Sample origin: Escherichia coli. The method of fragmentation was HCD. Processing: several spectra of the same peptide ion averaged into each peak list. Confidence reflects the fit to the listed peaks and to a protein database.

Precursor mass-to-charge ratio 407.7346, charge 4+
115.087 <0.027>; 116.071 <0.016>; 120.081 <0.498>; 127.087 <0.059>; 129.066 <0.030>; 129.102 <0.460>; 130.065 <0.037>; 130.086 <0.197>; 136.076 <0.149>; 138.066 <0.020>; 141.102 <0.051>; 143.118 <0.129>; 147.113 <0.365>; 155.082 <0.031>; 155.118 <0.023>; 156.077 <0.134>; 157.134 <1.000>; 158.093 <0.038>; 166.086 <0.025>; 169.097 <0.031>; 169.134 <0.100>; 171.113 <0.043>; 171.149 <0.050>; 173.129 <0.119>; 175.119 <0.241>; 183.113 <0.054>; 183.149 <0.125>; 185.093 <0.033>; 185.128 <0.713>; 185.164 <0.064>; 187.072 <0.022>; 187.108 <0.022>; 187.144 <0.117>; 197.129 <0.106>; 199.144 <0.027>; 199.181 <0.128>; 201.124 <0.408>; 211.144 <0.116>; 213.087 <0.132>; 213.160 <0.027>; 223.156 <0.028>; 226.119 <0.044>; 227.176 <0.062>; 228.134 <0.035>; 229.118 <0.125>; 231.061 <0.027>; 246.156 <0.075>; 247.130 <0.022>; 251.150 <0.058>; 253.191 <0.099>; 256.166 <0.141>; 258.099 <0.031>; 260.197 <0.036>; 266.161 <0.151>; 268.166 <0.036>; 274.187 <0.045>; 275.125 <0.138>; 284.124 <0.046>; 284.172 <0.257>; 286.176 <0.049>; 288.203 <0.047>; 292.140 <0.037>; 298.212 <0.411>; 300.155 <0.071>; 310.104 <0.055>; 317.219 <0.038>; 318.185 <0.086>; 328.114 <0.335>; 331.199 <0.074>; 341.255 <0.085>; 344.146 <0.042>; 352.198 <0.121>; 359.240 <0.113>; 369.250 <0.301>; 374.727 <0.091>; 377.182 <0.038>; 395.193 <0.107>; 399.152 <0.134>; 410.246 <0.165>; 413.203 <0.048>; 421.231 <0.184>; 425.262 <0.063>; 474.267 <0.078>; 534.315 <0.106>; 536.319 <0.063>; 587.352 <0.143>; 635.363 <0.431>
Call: IAIAPDDIAITLHHK
ID confidence: high, 99%
Calculated monoisotopic mass: 1626.9093 Da
Explained intensity: 55%
Bond coverage: 10 of 14
From protein: Bifunctional polymyxin resistance protein ArnA (arnA, P77398)
Position in protein: 150-164
Taxon: Escherichia coli
Order not shown by the fragments: I1-A2, P5-I8
Fragment annotation: 129.102 y1-H2O, 130.086 y1-NH3, 147.113 y1, 157.134 a2, 185.128 b2, 256.166 internal AIA, 266.161 y2-H2O, 268.166 internal AIT-H2O, 284.124 internal APD, 284.172 y2, 286.176 internal AIT, 298.212 b3, 300.155 internal DIA, 318.185 y5(2+), 328.114 internal PDD, 341.255 a4, 344.146 internal DDI, 352.198 internal TLH, 369.250 b4, 374.727 y6(2+), 399.152 internal APDD, 410.246 y7(2+), 421.231 y3, 534.315 y4, 635.363 y5